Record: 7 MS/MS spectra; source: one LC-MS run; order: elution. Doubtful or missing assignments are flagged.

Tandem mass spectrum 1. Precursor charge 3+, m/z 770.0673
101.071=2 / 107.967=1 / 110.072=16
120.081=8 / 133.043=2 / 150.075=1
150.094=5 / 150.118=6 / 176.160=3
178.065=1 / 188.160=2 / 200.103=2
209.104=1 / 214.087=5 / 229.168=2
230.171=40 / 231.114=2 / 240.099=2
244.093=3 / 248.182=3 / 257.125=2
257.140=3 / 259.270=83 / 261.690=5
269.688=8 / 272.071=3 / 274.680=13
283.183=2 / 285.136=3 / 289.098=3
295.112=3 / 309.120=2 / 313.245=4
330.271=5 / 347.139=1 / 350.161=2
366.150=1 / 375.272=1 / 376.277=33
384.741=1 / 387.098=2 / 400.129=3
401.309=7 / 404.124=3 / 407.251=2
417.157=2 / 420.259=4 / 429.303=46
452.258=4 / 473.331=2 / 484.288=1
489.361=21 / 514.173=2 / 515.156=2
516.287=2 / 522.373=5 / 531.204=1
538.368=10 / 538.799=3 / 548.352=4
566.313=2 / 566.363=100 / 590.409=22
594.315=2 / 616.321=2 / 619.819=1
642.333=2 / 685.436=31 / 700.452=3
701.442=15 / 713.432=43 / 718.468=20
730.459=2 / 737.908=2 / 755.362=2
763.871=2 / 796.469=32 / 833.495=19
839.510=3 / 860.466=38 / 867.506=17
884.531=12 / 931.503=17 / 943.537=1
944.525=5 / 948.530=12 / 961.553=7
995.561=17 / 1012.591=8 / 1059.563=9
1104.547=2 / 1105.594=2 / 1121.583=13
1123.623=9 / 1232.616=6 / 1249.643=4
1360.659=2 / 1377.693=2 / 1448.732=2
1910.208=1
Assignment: K[+229.1629]AHFM[+15.9949]AQQC[+57.0215]QDQTLK[+229.1629]
Probability: 0.98
Calculated monoisotopic mass: 2307.1870 Da
Bond coverage: 13 of 14
Source protein: Uncharacterized protein YuzM (yuzM, C0H3R1)
Location: 35-49
Identified fragments:
101.071,immonium Q
110.072,immonium H
120.081,immonium F
133.043,immonium C(cam)
200.103,internal-AQ
209.104,internal-AH
230.171,cleaved tag
244.093,internal-QD
257.125,internal-QQ
257.140,internal-HF-CO
274.680,b3-H2O^2+
285.136,internal-HF
289.098,internal-QC[+57.0215]
295.112,internal-FM[+15.9949]
330.271,a1
347.139,internal-M[+15.9949]AQ
366.150,internal-FM[+15.9949]A
376.277,y1
401.309,a2
404.124,internal-C[+57.0215]QD
417.157,internal-QQC[+57.0215]
429.303,b2
489.361,y2
538.368,a3
548.352,b3-H2O
566.363,b3
590.409,y3
594.315,b8^2+
616.321,y8-H2O^2+
685.436,a4
700.452,y4-H2O
701.442,y4-NH3
713.432,b4
718.468,y4
796.469,b5-CH4SO
833.495,y5
860.466,b5
867.506,b6-CH4SO
931.503,b6
943.537,y6-H2O
944.525,y6-NH3
961.553,y6
995.561,b7-CH4SO
1059.563,b7
1121.583,y7
1123.623,b8-CH4SO
1232.616,y8-NH3
1249.643,y8
1377.693,y9
1448.732,y10

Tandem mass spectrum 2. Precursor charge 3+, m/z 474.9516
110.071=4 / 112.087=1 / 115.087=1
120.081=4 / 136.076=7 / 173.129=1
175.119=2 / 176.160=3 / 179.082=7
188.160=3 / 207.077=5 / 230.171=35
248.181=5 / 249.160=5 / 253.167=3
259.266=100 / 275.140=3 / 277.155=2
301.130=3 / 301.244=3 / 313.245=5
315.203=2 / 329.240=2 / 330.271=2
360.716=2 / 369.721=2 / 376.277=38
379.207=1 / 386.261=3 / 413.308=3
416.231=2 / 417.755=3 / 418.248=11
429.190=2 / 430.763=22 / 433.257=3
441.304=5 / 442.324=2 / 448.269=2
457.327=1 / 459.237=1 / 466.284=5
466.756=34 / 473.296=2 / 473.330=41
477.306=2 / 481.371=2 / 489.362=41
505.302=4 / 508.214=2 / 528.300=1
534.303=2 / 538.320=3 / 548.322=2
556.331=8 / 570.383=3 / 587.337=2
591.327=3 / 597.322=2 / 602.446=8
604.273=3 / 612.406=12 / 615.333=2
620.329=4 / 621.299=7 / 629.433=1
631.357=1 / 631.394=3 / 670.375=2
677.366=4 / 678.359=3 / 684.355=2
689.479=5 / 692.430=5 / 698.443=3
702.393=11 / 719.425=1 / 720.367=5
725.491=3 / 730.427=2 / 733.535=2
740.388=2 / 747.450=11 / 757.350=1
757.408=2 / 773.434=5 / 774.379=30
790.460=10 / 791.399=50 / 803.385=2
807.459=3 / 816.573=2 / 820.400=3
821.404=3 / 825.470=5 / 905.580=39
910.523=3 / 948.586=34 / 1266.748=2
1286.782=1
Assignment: M[+15.9949]K[+229.1629]DNSLLK[+229.1629]
Probability: 0.85
Calculated monoisotopic mass: 1421.8318 Da
Bond coverage: 6 of 7
Source protein: Uncharacterized protein YqhY (yqhY, P54519)
Location: 1-8
Identified fragments:
230.171,cleaved tag
376.277,y1
441.304,b2-CH4SO
459.237,b6-NH3^2+
477.306,a2
489.362,y2
505.302,b2
556.331,b3-CH4SO
602.446,y3
620.329,b3
670.375,b4-CH4SO
689.479,y4
757.408,b5-CH4SO
821.404,b5

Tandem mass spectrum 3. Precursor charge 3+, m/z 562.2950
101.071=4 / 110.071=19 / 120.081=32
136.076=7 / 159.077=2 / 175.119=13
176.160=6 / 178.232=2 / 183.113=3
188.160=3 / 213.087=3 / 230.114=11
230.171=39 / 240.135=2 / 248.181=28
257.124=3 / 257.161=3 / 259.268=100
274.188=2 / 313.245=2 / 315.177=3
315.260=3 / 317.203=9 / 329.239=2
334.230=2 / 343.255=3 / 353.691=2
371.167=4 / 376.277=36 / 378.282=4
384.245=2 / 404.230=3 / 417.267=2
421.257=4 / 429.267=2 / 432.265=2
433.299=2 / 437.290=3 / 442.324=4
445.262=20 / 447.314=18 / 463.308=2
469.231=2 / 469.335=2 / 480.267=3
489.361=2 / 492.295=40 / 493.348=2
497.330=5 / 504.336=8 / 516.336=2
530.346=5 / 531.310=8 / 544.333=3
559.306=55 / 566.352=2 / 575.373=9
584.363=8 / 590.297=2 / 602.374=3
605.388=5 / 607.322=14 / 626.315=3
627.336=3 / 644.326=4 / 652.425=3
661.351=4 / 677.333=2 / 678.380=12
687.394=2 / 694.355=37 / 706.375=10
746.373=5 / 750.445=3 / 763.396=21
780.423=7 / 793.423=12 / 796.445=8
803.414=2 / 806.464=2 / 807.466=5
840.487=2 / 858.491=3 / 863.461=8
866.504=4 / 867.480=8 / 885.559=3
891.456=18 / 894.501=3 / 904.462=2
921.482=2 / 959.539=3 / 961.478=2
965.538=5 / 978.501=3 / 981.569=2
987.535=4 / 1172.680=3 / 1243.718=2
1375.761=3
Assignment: [+229.1629]-SQNFGQVSN[+0.9840]AFVR as its M+1 isotope
Probability: 0.90
Calculated monoisotopic mass: 1682.8579 Da
Bond coverage: 12 of 12
Identified fragments:
101.071,immonium Q
120.081,immonium F
175.119,y1
230.171,cleaved tag
257.161,y2-NH3
274.188,y2
317.203,b1
404.230,y3-NH3
417.267,a2
421.257,y3
445.262,b2
492.295,y4
531.310,a3
559.306,b3
590.297,y5-NH3
607.322,y5
677.333,y6-NH3
678.380,a4
694.355,y6
706.375,b4
746.373,b5-NH3
763.396,b5
793.423,y7
863.461,a6
891.456,b6
904.462,y8-NH3
921.482,y8
961.478,y9-NH3
978.501,y9

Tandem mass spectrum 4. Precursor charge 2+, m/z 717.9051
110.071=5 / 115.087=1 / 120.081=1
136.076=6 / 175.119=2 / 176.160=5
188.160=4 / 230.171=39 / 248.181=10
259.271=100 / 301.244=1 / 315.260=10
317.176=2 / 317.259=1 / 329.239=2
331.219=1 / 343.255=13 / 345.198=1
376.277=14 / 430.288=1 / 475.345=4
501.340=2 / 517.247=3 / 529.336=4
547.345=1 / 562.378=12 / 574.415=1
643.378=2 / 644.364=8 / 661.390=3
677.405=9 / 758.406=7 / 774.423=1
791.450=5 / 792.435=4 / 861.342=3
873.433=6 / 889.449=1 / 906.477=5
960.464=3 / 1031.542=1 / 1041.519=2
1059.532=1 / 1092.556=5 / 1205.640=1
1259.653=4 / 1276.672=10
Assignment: [+229.1629]-LWN[+0.9840]NDSVK[+229.1629]
Probability: 0.70
Alternatives: [+229.1629]-LWNN[+0.9840]DSVK[+229.1629] (0.25)
Localization is not certain.
Source protein: Methylthioribose kinase (mtnK, O31663)
Location: 205-212
Identified fragments under the best match:
230.171,cleaved tag
315.260,a1
343.255,b1
376.277,y1
475.345,y2
501.340,a2
529.336,b2
562.378,y3
644.364,b3
677.405,y4
758.406,b4
774.423,y5-NH3
791.450,y5
873.433,b5
889.449,y6-NH3
906.477,y6
960.464,b6
1031.542,a7
1041.519,b7-H2O
1059.532,b7
1092.556,y7

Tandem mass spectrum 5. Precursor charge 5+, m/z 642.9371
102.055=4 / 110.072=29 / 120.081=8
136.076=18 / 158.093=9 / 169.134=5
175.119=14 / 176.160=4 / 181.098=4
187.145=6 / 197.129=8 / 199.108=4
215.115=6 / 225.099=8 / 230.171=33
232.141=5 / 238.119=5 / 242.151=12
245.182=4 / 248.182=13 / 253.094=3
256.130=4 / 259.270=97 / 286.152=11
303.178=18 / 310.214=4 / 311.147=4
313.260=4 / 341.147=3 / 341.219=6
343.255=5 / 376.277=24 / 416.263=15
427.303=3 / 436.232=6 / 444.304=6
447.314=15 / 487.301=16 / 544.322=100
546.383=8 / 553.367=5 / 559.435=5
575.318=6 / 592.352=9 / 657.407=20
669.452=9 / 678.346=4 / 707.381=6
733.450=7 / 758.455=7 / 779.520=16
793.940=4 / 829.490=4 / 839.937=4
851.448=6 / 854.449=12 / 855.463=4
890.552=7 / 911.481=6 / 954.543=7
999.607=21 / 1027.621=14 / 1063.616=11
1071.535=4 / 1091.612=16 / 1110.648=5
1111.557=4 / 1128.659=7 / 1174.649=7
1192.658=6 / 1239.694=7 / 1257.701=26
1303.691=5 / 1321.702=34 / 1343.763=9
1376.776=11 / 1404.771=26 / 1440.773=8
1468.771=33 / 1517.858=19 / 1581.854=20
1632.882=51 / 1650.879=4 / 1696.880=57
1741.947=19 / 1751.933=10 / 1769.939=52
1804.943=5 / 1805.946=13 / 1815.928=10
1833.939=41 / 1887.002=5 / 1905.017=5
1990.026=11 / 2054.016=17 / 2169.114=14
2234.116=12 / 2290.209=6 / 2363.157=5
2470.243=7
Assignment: [+229.1629]-K[+229.1629]M[+15.9949]YGHTEFIN[+0.9840]HYGPTEATIGAIAGR as its M+1 isotope
Probability: 0.90
Calculated monoisotopic mass: 3208.6381 Da
Bond coverage: 18 of 24
Source protein: Surfactin synthase subunit 2 (srfAB, Q04747)
Location: 1777-1801
Identified fragments:
102.055,immonium E
110.072,immonium H
120.081,immonium F
136.076,immonium Y
158.093,y1-NH3
175.119,y1
181.098,internal-PT-H2O
199.108,internal-PT
215.115,y2-NH3
225.099,internal-N[+0.9840]H-CO
230.171,cleaved tag
232.141,y2
238.119,internal-GPT-H2O
242.151,internal-IGA
253.094,internal-N[+0.9840]H
256.130,internal-GPT
286.152,y3-NH3
303.178,y3
416.263,y4
487.301,y5
544.322,y6
559.435,a1
657.407,y7
758.455,y8
829.490,y9
839.937,b10-H2O^2+
890.552,b4-CH4SO
954.543,b4
1063.616,a5
1091.612,b5
1128.659,b6-CH4SO
1174.649,b6-H2O
1192.658,b6
1257.701,b7-CH4SO
1303.691,b7-H2O
1321.702,b7
1404.771,b8-CH4SO
1440.773,a8
1468.771,b8
1517.858,b9-CH4SO
1581.854,b9
1632.882,b10-CH4SO
1696.880,b10
1769.939,b11-CH4SO
1805.946,a11
1815.928,b11-H2O
1833.939,b11
1990.026,b13-CH4SO
2054.016,b13
2234.116,b15-H2O
2363.157,b16-H2O

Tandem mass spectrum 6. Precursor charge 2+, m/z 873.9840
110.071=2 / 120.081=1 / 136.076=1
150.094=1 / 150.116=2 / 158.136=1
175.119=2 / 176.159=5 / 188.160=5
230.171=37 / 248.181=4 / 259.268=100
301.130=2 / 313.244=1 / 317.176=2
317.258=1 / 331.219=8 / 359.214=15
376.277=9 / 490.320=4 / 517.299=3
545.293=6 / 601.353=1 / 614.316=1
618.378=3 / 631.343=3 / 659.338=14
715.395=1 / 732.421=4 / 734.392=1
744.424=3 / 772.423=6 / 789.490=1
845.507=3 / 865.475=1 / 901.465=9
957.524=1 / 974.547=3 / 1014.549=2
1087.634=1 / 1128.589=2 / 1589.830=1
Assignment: [+229.1629]-EWNIELNQNK[+229.1629] as its M+1 isotope
Probability: 0.99
Calculated monoisotopic mass: 1744.9514 Da
Bond coverage: 9 of 9
Source protein: Peptidyl-tRNA hydrolase (pth, P37470)
Location: 32-41
Identified fragments:
230.171,cleaved tag
331.219,a1
359.214,b1
376.277,y1
490.320,y2
517.299,a2
545.293,b2
601.353,y3-NH3
618.378,y3
631.343,a3
659.338,b3
715.395,y4-NH3
732.421,y4
744.424,a4
772.423,b4
845.507,y5
901.465,b5
957.524,y6-NH3
974.547,y6
1014.549,b6
1087.634,y7
1128.589,b7

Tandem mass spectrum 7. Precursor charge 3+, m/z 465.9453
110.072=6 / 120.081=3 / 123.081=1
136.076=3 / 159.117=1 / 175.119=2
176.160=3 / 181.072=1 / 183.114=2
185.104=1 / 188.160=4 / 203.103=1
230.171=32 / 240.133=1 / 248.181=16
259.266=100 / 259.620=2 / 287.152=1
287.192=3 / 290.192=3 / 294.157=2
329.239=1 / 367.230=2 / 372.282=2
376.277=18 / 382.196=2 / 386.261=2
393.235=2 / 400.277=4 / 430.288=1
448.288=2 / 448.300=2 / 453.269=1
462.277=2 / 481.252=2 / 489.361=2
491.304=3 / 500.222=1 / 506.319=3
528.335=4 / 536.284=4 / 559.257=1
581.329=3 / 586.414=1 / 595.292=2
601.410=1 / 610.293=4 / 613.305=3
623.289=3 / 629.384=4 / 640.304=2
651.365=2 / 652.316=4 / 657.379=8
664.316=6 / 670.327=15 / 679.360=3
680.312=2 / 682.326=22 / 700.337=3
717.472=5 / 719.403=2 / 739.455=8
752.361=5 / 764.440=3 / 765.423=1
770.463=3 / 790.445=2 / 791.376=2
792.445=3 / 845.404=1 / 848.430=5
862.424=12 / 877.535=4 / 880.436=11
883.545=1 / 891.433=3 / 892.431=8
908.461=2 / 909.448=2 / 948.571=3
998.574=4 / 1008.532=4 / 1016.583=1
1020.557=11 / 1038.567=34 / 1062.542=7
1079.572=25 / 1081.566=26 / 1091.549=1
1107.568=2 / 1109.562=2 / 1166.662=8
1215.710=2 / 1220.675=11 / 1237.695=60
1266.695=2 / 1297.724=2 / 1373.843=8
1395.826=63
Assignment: [+229.1629]-GIQELIDK[+229.1629] plus a sodium ion in place of a proton (+21.982 Da), site not determined
Probability: 0.40
Identified fragments:
230.171,cleaved tag
287.192,b1
372.282,a2
376.277,y1
400.277,b2
491.304,y2
528.335,b3
651.365,a4
679.360,b4
717.472,y4
792.445,b5
1020.557,b7
1395.826,parent

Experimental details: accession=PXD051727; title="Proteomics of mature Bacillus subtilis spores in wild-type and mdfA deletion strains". This one is from Bacillus subtilis PY79. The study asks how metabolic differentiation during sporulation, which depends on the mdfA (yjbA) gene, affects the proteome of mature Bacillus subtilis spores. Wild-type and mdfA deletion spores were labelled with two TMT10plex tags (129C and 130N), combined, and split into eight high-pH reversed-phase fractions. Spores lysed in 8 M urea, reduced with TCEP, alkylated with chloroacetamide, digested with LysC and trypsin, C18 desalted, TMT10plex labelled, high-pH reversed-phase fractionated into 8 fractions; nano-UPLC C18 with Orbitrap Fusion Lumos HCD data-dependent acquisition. Sample details: strain: PY79; material: mature spores; extract: high pH reversed-phase peptide fraction; fraction: 4. Proteins were cut into peptides with trypsin.